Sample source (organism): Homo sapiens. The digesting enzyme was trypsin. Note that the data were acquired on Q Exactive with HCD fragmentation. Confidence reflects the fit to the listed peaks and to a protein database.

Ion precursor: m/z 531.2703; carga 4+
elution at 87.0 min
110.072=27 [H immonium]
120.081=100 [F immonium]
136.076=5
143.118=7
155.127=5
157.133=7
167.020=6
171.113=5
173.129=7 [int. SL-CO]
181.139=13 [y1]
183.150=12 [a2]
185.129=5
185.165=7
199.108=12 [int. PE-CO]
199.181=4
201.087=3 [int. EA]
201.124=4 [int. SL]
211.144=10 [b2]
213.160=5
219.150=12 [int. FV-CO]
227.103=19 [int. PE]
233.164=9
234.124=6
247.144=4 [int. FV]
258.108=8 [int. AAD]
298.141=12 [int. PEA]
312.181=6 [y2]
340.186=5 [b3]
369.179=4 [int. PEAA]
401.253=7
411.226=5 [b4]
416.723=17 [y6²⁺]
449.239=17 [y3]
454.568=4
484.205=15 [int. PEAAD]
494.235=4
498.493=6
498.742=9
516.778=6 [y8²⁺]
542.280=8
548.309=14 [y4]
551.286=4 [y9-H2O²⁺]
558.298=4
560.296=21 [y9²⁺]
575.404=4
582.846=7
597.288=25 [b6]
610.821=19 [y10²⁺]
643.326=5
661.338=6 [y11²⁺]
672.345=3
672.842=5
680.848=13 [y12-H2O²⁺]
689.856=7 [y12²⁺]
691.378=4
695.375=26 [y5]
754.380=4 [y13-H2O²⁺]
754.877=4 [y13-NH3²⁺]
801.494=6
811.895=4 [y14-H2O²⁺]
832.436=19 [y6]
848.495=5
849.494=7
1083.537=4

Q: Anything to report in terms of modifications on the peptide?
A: Yes, specifically a heavy SILAC label on R19.

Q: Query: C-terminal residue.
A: R (arginine).

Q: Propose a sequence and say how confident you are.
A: LPEAADFGTTSSLHFVHMR(+6) [99%]

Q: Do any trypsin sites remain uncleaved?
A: The peptide contains none.